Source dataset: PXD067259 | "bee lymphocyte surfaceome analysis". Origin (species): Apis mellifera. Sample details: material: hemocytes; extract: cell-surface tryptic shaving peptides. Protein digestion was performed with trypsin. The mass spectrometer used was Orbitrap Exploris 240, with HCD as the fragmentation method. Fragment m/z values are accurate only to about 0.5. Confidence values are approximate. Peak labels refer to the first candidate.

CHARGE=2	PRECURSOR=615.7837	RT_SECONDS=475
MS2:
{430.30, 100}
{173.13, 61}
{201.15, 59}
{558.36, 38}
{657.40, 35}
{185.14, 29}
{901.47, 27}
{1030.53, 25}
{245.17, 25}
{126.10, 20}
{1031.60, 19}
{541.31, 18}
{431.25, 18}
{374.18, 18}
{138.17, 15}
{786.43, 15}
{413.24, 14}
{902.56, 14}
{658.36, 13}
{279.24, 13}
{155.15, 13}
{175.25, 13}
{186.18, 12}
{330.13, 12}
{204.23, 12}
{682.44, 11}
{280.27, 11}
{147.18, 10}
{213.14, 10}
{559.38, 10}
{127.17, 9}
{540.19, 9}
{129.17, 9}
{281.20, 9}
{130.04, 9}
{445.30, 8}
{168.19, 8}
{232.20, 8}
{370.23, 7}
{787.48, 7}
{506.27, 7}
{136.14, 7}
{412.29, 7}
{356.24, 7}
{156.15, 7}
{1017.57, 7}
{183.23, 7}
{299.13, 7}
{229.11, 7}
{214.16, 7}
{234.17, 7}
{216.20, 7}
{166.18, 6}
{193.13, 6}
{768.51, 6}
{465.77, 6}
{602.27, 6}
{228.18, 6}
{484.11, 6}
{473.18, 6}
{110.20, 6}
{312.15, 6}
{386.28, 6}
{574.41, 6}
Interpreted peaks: a2 = 173.13; y1 = 175.25; b2-H2O = 183.23; b2 = 201.15; y2 = 232.20; b3-H2O = 312.15; b3 = 330.13; y4-H2O = 412.29; y4-NH3 = 413.24; y4 = 430.30; y4 13C = 431.25; b4 = 445.30; y5-NH3 = 541.31; y5 = 558.36; y5 13C = 559.38; y6 = 657.40; y6 13C = 658.36; y7-H2O = 768.51; y7 = 786.43; y7 13C = 787.48; y8 = 901.47; y8 13C = 902.56; y9 = 1030.53; y9 13C = 1031.60
Rank 1: AEEDEVQPTGR [99%]
Mods: none
Chemical formula: C49H79N15O22
Monoisotopic mass: 1229.5524 Da
Matched intensity: 58%
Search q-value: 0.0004
Species: Apis mellifera
Order taken from the database: A1-E2, P8-T9